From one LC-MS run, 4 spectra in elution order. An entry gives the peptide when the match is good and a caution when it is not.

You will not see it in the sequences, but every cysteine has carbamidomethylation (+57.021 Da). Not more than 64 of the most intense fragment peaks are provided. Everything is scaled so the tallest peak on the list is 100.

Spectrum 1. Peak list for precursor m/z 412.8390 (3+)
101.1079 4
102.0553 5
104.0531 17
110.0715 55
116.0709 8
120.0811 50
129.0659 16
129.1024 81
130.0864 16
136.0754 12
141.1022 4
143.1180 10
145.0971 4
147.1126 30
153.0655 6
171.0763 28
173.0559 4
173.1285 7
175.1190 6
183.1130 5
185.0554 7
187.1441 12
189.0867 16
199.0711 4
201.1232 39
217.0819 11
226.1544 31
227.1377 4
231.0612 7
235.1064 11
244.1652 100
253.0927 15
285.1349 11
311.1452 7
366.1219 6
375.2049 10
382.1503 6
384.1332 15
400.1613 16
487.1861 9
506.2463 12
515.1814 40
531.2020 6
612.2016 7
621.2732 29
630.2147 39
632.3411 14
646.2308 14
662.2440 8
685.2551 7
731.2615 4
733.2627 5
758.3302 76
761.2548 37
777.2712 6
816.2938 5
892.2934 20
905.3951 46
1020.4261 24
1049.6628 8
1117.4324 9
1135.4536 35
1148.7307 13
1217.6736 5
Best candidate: TDDFHDMMPK - very strong
Modified residues: none
Annotation: 101.1079 [immonium K], 104.0531 [immonium M], 110.0715 [immonium H], 120.0811 [immonium F], 129.1024 [y1-H2O+], 130.0864 [y1-NH3+], 147.1126 [y1+], 189.0867 [a2+], 199.0711 [b2-H2O+], 217.0819 [b2+], 226.1544 [y2-H2O+], 227.1377 [y2-NH3+], 231.0612 [int DD], 244.1652 [y2+], 253.0927 [int HD], 285.1349 [int FH], 375.2049 [y3+], 384.1332 [int HDM], 400.1613 [int DFH], 506.2463 [y4+], 531.2020 [int FHDM], 621.2732 [y5+], 731.2615 [b6+], 758.3302 [y6+], 905.3951 [y7+], 1020.4261 [y8+], 1117.4324 [y9-H2O+], 1135.4536 [y9+]

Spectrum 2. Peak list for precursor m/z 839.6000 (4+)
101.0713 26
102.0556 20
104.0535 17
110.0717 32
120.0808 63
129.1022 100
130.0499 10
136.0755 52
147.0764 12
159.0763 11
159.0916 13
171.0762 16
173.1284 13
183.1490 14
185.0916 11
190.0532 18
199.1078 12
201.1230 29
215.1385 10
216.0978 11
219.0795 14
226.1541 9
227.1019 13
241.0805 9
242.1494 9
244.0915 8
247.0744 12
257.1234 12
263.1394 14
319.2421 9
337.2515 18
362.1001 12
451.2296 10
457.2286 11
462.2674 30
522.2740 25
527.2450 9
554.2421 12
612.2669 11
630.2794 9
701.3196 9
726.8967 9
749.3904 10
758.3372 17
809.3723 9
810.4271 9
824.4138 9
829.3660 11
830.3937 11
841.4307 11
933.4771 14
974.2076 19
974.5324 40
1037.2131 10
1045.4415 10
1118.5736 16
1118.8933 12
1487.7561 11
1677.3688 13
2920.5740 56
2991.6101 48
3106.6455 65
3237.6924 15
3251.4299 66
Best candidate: no peptide assigned

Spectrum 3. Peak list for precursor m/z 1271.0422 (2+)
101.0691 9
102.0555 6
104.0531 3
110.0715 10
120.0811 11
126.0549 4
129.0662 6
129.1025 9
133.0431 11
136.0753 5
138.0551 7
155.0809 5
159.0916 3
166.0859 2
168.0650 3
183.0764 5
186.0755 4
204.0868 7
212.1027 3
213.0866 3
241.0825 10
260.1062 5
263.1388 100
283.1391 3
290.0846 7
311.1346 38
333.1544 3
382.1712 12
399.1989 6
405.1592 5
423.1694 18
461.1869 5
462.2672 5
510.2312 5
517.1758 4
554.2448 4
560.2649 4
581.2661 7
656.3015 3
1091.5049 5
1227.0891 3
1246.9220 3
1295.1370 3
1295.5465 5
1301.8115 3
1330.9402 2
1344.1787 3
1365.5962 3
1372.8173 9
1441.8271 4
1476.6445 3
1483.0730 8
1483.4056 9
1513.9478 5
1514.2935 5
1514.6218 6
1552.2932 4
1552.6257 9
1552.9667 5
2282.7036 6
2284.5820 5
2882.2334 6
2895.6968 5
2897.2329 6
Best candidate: not identified

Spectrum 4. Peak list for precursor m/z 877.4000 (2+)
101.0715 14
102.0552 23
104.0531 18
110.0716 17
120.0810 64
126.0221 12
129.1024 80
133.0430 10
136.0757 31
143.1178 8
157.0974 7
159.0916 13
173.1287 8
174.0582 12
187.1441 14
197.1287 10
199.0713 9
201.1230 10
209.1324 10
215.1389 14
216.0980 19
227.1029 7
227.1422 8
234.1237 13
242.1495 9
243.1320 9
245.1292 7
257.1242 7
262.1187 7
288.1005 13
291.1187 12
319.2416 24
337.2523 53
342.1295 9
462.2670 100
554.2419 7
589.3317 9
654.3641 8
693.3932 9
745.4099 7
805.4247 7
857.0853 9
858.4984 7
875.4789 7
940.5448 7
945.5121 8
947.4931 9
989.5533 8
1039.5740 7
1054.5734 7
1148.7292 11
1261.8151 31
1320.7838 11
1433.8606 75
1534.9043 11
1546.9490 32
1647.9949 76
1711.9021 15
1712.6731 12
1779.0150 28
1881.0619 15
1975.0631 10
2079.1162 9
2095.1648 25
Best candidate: KYCFNYYYLKEY - weak
Annotation: 102.0552 [immonium E], 120.0810 [immonium F], 133.0430 [immonium C(cam)], 136.0757 [immonium Y]

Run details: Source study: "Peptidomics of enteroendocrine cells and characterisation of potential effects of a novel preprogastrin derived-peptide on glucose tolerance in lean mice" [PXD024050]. Organism(s): Mus musculus. No protease was added before measurement. What were the spectra measured on? Q Exactive.